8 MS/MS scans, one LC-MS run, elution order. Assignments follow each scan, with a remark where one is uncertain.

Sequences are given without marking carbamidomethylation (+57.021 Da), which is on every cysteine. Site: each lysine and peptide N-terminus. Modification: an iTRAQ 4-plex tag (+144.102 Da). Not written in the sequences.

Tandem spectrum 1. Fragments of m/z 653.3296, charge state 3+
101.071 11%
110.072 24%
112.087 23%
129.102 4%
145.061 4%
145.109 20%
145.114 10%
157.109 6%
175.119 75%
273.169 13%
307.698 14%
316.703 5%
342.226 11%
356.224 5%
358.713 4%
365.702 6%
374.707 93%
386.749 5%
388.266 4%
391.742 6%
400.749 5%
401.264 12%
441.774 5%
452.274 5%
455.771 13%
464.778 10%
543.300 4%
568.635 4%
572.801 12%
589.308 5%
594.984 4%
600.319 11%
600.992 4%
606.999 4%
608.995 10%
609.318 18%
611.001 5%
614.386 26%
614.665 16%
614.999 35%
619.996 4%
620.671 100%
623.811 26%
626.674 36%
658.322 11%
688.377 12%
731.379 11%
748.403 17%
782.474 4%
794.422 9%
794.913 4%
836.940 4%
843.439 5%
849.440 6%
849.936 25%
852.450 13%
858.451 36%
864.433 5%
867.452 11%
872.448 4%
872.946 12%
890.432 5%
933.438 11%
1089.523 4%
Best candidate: QKS[+79.9663]PAQSDSTTQRR
Confidence in the match: 99%
Close rivals: none found
Error: +2.4 ppm; Protein match: AF4/FMR2 family member 4 (Aff4, Q9ESC8); Location: 542-555; Observed mass: 1956.967 Da
Annotation:
- 101.07: Q immonium
- 112.09: R-NH3 immonium
- 145.11: whole tag
- 157.11: y1-H2O
- 175.12: y1
- 273.17: b1
- 307.70: b3-H3PO4^2+
- 356.22: b4-H3PO4^2+
- 365.70: y6-H2O^2+
- 374.71: y6^2+
- 391.74: b5-H3PO4^2+
- 455.77: b6-H3PO4^2+
- 543.30: y4-NH3
- 600.32: b9-H3PO4^2+
- 614.39: b3-H3PO4
- 620.67: parent-H3PO4^3+
- 623.81: y11^2+
- 658.32: y12-H3PO4^2+
- 731.38: y6-NH3
- 748.40: y6
- 782.47: b5-H3PO4
- 794.42: y13-H3PO4^2+
- 843.44: b13-H3PO4^2+
- 933.44: y8-NH3

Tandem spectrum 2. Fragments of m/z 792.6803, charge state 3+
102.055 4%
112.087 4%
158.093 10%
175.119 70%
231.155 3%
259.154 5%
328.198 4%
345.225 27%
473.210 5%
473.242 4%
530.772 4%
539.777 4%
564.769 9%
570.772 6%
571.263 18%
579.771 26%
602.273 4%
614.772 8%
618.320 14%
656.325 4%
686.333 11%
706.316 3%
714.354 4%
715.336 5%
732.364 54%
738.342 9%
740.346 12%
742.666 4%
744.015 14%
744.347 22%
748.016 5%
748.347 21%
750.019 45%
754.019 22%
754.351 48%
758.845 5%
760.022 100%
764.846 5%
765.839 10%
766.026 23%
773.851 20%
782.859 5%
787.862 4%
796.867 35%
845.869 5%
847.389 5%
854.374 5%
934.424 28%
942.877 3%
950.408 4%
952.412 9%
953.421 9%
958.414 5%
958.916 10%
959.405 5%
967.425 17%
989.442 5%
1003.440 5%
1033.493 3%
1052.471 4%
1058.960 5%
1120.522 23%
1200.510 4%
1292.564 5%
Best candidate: NS[+79.9663]SRDSGRGDSVSDNGSEAVR
Confidence in the match: 55%
Close rivals: NSS[+79.9663]RDSGRGDSVSDNGSEAVR, 40%
The fragments leave the site open.
Protein match: Programmed cell death protein 4 (Pdcd4, Q61823); Location: 66-86; Observed mass: 2375.019 Da
Annotation, taking the likeliest candidate:
- 102.06: E immonium
- 112.09: R-NH3 immonium
- 158.09: y1-NH3
- 175.12: y1
- 231.16: a1
- 259.15: b1
- 328.20: y3-NH3
- 345.23: y3
- 579.77: b10-H3PO4^2+
- 618.32: y6
- 686.33: b5-H3PO4
- 714.35: y7-H2O
- 715.34: y7-NH3
- 732.36: y7
- 744.35: y15-H2O^2+
- 760.02: parent-H3PO4^3+
- 773.85: b14-H3PO4^2+
- 787.86: y16-H2O^2+
- 796.87: y16^2+
- 845.87: y17-NH3^2+
- 847.39: y8
- 854.37: y17^2+
- 934.42: y9
- 942.88: b17-H2O^2+
- 967.43: b18-H3PO4^2+
- 1033.49: y10
- 1052.47: b20-H3PO4^2+
- 1120.52: y11
- 1292.56: y13

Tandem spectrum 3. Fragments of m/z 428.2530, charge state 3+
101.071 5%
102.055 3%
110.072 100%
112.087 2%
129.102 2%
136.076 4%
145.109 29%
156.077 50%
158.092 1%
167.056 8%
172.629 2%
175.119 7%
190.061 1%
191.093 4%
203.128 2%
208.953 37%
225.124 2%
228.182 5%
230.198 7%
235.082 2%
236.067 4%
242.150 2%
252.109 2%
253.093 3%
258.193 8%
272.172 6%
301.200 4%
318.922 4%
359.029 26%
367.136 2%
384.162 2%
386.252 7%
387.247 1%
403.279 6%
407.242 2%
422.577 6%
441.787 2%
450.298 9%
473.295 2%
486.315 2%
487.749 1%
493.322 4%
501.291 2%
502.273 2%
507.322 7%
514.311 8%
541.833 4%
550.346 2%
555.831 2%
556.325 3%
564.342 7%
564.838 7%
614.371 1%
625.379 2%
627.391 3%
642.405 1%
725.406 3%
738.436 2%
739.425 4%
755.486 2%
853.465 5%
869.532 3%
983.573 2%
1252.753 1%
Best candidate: IQQLKNNH
Confidence in the match: 99%
Close rivals: none found
Error: -2.0 ppm; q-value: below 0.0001; Protein match: ATPase inhibitor, mitochondrial (Atp5if1, O35143); Location: 99-106; Observed mass: 1281.737 Da
Annotation:
- 101.07: Q immonium
- 110.07: H immonium
- 145.11: whole tag
- 156.08: y1
- 230.20: a1
- 242.15: int(QL)
- 252.11: y2-H2O
- 253.09: y2-NH3
- 258.19: b1
- 367.14: y3-NH3
- 384.16: y3
- 386.25: b2
- 387.25: int(KN)
- 422.58: parent-NH3^3+
- 441.79: b5-NH3^2+
- 450.30: b5^2+
- 486.32: a3
- 501.29: int(KNN)
- 507.32: b6^2+
- 514.31: b3
- 555.83: b7-NH3^2+
- 564.34: b7^2+
- 564.84: b7^2+ iso1
- 614.37: int(LKNN)
- 627.39: b4
- 642.41: int(QQLK)

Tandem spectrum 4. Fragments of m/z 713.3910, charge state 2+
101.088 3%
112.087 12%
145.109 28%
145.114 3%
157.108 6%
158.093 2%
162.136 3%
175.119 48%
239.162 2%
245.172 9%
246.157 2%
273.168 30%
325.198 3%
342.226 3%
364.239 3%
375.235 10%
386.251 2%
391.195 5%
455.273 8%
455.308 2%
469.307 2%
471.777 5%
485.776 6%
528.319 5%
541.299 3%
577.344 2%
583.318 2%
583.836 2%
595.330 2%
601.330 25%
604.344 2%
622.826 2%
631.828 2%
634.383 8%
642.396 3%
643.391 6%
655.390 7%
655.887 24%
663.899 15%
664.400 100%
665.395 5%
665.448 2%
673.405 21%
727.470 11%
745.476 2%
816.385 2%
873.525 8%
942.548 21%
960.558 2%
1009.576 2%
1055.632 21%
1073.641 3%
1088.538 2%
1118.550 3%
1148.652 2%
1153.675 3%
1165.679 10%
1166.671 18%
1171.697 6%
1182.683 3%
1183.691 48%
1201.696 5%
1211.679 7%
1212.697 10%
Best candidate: QLS[+79.9663]KPLSER
Confidence in the match: 99%
Close rivals: none found
Error: +3.0 ppm; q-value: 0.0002; Protein match: Phosphofurin acidic cluster sorting protein 1 (Pacs1, Q8K212); Location: 515-523; Observed mass: 1424.767 Da
Annotation:
- 112.09: R-NH3 immonium
- 145.11: whole tag
- 157.11: y1-H2O
- 158.09: y1-NH3
- 175.12: y1
- 245.17: a1
- 273.17: b1
- 364.24: b4-H3PO4^2+
- 386.25: b2
- 391.20: y3
- 455.27: b3-H3PO4
- 469.31: b6-H3PO4^2+
- 471.78: y7-H3PO4^2+
- 528.32: y8-H3PO4^2+
- 577.34: b8-H3PO4^2+
- 583.32: y5-H2O
- 601.33: y5
- 664.40: parent-H3PO4^2+
- 727.47: b4-H3PO4
- 873.53: y6
- 942.55: y7-H3PO4
- 1055.63: y8-H3PO4
- 1153.68: b8-H3PO4

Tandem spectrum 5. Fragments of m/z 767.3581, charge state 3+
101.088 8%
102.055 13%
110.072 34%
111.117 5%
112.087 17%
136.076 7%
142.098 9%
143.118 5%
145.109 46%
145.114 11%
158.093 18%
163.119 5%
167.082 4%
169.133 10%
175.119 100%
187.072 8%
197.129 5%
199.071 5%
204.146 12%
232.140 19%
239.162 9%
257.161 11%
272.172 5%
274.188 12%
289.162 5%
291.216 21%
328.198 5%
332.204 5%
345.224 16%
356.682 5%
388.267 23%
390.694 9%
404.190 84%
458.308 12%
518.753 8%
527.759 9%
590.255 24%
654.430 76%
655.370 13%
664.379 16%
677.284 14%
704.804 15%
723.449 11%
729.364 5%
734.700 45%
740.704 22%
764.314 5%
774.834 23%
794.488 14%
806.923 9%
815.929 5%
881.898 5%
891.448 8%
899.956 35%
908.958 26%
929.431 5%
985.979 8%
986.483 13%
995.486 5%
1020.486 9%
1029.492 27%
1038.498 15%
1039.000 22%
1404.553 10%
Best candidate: SGDGESSEGGSSARAS[+79.9663]PVLAVR
Confidence in the match: 99%
Close rivals: none found
Error: -1.7 ppm; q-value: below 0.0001; Protein match: Striated muscle-specific serine/threonine-protein kinase (Speg, Q62407); Location: 2436-2457; Observed mass: 2299.052 Da
Annotation:
- 102.06: E immonium
- 112.09: R-NH3 immonium
- 145.11: whole tag
- 158.09: y1-NH3
- 169.13: int(PV-CO)
- 175.12: y1
- 187.07: int(GE)
- 197.13: int(PV)
- 204.15: a1
- 232.14: b1
- 257.16: y2-NH3
- 274.19: y2
- 289.16: b2
- 328.20: y3-NH3
- 345.22: y3
- 404.19: b3
- 458.31: y4
- 590.26: b5
- 654.43: y6
- 655.37: y14-H3PO4^2+
- 677.28: b6
- 704.80: b14^2+
- 723.45: y7-H3PO4
- 734.70: parent-H3PO4^3+
- 764.31: b7
- 774.83: b16-H3PO4^2+
- 794.49: y8-H3PO4
- 806.92: y17-H3PO4^2+
- 899.96: y19-H3PO4^2+
- 929.43: b19-H3PO4^2+
- 985.98: y21-H3PO4^2+
- 986.48: y21-H3PO4^2+ iso1

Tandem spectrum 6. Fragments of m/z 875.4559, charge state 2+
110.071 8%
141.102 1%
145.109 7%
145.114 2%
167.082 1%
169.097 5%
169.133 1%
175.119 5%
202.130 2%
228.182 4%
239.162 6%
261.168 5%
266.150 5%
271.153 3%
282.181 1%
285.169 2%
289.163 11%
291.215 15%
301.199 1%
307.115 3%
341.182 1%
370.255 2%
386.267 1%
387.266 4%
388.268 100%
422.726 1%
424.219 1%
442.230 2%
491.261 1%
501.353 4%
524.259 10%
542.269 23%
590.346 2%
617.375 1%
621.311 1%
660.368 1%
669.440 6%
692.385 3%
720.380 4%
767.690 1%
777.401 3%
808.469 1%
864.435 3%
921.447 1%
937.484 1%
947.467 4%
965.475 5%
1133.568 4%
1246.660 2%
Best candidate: GSPSSPVGST[+79.9663]PAIPK
Confidence in the match: 50%
Close rivals: GSPSSPVGS[+79.9663]TPAIPK, 25%; GSPSS[+79.9663]PVGSTPAIPK, 25%
The fragments leave the site open.
Observed mass: 1748.897 Da
Annotation, taking the likeliest candidate:
- 141.10: int(PA-CO)
- 145.11: whole tag
- 169.10: int(PA)
- 202.13: b1
- 261.17: a2
- 271.15: b2-H2O
- 282.18: int(PAI)
- 289.16: b2
- 291.22: y1
- 341.18: int(SPVG)
- 370.26: y2-H2O
- 388.27: y2
- 501.35: y3
- 542.27: b5-H2O
- 590.35: y11-H3PO4^2+
- 669.44: y5
- 937.48: y7

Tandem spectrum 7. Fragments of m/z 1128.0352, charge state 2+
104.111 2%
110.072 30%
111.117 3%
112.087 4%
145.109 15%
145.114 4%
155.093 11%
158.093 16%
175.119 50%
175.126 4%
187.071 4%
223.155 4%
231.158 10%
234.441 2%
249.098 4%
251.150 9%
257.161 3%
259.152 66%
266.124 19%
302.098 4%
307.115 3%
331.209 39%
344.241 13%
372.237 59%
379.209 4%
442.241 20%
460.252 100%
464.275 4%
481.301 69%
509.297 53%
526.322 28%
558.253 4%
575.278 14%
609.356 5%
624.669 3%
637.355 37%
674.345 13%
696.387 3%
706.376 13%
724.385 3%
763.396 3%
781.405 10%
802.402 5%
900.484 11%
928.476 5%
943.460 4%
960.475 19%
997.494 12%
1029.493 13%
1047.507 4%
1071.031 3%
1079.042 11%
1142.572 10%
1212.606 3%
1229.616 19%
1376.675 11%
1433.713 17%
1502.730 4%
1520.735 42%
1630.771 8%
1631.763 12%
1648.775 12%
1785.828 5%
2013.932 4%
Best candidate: NLHQSGFSLS[+79.9663]GTQVDEGVR
Confidence in the match: 55%
Close rivals: NLHQSGFS[+79.9663]LSGTQVDEGVR, 45%
The fragments leave the site open.
Protein match: Dihydropyrimidinase-related protein 3 (Dpysl3, Q62188); Location: 532-550; Observed mass: 2254.056 Da
Annotation, taking the likeliest candidate:
- 110.07: H immonium
- 112.09: R-NH3 immonium
- 145.11: whole tag
- 158.09: y1-NH3
- 175.12: y1
- 187.07: int(EG)
- 223.16: int(LH-CO)
- 231.16: a1
- 251.15: int(LH)
- 257.16: y2-NH3
- 259.15: b1
- 266.12: int(HQ)
- 302.10: int(DEG)
- 331.21: y3
- 344.24: a2
- 372.24: b2
- 379.21: int(LHQ)
- 442.24: y4-H2O
- 460.25: y4
- 481.30: a3
- 509.30: b3
- 558.25: y5-NH3
- 575.28: y5
- 609.36: a4
- 637.36: b4
- 674.35: y6
- 696.39: a5
- 706.38: b5-H2O
- 724.39: b5
- 763.40: b6-H2O
- 781.41: b6
- 802.40: y7
- 900.48: a7
- 928.48: b7
- 960.48: y9
- 997.49: b8-H2O
- 1029.49: y10-H3PO4
- 1079.04: parent-H3PO4^2+
- 1142.57: y11-H3PO4
- 1229.62: y12-H3PO4
- 1376.68: y13-H3PO4
- 1433.71: y14-H3PO4
- 1520.74: y15-H3PO4

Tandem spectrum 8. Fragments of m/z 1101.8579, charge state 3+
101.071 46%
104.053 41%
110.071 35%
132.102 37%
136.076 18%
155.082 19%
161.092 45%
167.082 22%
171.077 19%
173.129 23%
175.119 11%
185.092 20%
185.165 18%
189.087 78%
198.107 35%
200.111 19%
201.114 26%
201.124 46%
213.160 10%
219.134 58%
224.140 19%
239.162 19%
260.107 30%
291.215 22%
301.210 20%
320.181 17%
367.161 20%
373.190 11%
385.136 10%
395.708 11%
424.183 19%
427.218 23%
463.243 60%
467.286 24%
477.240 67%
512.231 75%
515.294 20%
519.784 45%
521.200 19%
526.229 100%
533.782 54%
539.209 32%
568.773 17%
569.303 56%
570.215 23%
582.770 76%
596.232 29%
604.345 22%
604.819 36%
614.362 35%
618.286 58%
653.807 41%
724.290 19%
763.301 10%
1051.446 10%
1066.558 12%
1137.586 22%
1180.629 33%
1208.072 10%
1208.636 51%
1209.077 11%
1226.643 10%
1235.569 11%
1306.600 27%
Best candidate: RPS[+79.9663]HEGYLAAPSLEGPGPDGDGQMQLVTSL
Confidence in the match: 90%
Close rivals: none found
Error: +3.6 ppm; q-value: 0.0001; Protein match: Adhesion G protein-coupled receptor L1 (Adgrl1, Q80TR1); Location: 1437-1466; Observed mass: 3302.552 Da
Annotation:
- 101.07: Q immonium
- 104.05: M immonium
- 110.07: H immonium
- 132.10: y1
- 136.08: Y immonium
- 155.08: int(GP)
- 161.09: int(TS-CO)
- 167.08: int(PS-H2O)
- 171.08: int(TS-H2O)
- 185.09: int(PS)
- 185.17: int(LV-CO)
- 189.09: int(TS)
- 201.12: y2-H2O
- 213.16: int(LV)
- 219.13: y2
- 260.11: int(QM)
- 301.21: b1
- 320.18: y3
- 367.16: int(PGPD)
- 373.19: int(MQL)
- 385.14: int(PDGD)
- 395.71: b6-H3PO4^2+
- 424.18: int(PGPDG)
- 427.22: int(PSLE)
- 467.29: b3-H3PO4
- 477.24: b7-H3PO4^2+
- 526.23: b7^2+
- 533.78: b8-H3PO4^2+
- 539.21: int(PGPDGD)
- 569.30: b9-H3PO4^2+
- 570.22: int(PDGDGQ)
- 582.77: b8^2+
- 604.35: b4-H3PO4
- 604.82: b10-H3PO4^2+
- 618.29: b9^2+
- 653.81: b10^2+
- 1051.45: b7
- 1066.56: b8-H3PO4
- 1137.59: b9-H3PO4
- 1208.07: b23-H3PO4^2+
- 1208.64: b10-H3PO4
- 1235.57: b9
- 1306.60: b10

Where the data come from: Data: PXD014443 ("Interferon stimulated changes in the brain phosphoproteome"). Species of origin: Mus musculus. Recorded for this sample: material: primary astrocytes; extract: singly phosphorylated peptides; fraction: 2. Cleavage enzyme: trypsin. Which instrument? Q Exactive.